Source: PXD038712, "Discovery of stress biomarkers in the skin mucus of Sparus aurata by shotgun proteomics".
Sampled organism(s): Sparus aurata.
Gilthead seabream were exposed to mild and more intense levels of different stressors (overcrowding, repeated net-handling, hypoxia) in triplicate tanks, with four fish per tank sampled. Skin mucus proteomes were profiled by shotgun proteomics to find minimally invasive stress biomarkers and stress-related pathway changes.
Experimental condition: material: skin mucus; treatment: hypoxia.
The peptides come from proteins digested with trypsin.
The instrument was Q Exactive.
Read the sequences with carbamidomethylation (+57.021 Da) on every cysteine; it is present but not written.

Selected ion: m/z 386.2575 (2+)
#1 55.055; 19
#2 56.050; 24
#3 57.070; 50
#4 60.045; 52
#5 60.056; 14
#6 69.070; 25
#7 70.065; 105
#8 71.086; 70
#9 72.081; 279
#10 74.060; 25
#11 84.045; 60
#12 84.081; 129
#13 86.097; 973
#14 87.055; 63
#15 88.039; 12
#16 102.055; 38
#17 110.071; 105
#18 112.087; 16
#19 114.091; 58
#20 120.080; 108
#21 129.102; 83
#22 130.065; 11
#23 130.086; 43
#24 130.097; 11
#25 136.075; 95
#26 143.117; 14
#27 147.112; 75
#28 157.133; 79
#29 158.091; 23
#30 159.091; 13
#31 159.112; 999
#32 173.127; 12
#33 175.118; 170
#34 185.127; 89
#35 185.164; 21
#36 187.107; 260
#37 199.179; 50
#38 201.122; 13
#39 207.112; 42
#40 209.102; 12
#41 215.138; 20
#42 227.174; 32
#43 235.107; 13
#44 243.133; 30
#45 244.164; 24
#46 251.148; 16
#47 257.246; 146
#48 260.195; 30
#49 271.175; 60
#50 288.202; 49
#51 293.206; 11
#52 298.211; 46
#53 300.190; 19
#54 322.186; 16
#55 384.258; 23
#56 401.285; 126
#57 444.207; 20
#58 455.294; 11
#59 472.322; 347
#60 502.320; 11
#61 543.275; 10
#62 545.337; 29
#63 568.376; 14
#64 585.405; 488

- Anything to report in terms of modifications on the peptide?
  Modifications to report: none.

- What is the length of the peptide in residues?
  7 residues long.

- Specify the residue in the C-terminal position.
  It is arginine (R).

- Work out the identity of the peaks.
  y1 +R	175.118
y2 +L	288.202
y3 +L	401.285
y4 +A	472.322
y5 +I	585.405
y5++	293.206
b2 +SV	187.107
b3 +I	300.190
y1-NH3	158.091
y2-NH3	271.175
y3-NH3	384.258
y4-NH3	455.294
y5-NH3	568.376
a1	60.045
a2	159.112
int IA-CO	157.133
int IA	185.127
int LL-CO	199.179
int LL	227.174
int IAL	298.211
immonium V	72.081
immonium L/I	86.097
immonium R-NH3	112.087

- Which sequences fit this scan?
  SVIALLR, probability 99%

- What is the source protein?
  Ribulose-phosphate 3-epimerase (RPEL1, A0A671WDW9), residues 233 to 239.